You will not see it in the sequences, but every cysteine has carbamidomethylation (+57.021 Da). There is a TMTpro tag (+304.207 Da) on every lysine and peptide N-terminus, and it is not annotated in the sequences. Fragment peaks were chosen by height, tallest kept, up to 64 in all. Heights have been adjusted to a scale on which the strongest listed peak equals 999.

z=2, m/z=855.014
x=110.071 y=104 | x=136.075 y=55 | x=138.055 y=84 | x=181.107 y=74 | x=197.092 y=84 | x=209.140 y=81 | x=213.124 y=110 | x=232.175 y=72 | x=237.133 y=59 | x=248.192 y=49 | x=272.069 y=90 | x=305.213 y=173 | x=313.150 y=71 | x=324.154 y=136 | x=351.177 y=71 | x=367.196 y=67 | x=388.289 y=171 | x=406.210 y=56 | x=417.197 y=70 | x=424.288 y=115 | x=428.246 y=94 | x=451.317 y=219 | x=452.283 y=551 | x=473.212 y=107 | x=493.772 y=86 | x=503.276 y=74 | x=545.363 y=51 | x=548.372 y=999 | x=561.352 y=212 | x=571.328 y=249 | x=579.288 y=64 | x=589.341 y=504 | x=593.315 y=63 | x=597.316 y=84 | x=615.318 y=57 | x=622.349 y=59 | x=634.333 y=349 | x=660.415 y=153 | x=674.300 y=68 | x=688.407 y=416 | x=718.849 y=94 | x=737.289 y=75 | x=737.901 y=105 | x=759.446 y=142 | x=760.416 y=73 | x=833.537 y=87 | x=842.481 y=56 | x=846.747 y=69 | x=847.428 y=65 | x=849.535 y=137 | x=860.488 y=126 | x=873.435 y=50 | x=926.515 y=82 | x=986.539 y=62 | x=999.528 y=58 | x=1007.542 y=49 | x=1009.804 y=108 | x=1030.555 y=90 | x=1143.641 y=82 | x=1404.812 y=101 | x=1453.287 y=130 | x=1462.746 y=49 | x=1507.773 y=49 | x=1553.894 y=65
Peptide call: FHVATSTLPK, 0.99
Modifications: only the fixed ones | Chemical formula: C67[13C]14H131N15[15N]4O20 | Theoretical neutral mass: 1708.0169 Da | Explained intensity: 54% | Bonds covered: 7 of 9 | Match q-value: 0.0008 | From protein: G-protein coupled receptor 37-like 1 (GPR37L1, O60883) | Protein's organism: Homo sapiens | Neutral mass: 1708.013 Da
Identified fragments: {"451.317": "y1", "548.372": "y2", "849.535": "y5", "452.283": "b1", "589.341": "b2", "688.407": "b3", "759.446": "b4", "860.488": "b5", "571.328": "b2-H2O", "842.481": "b5-H2O", "1030.555": "b7-H2O", "1143.641": "b8-H2O", "424.288": "a1", "561.352": "a2", "660.415": "a3", "209.140": "HV-CO internal", "237.133": "HV internal", "110.071": "Imm-H", "305.213": "cleaved tag"}

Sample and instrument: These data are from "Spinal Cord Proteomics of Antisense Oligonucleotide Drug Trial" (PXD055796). The sample material stems from Homo sapiens. The sample: run type: fraction series; material: spinal cord tissue; extract: high-pH reversed-phase peptide fraction; fraction: 28. Digestion was done with trypsin. Tandem mass spectra were obtained on Orbitrap Astral by means of HCD fragmentation.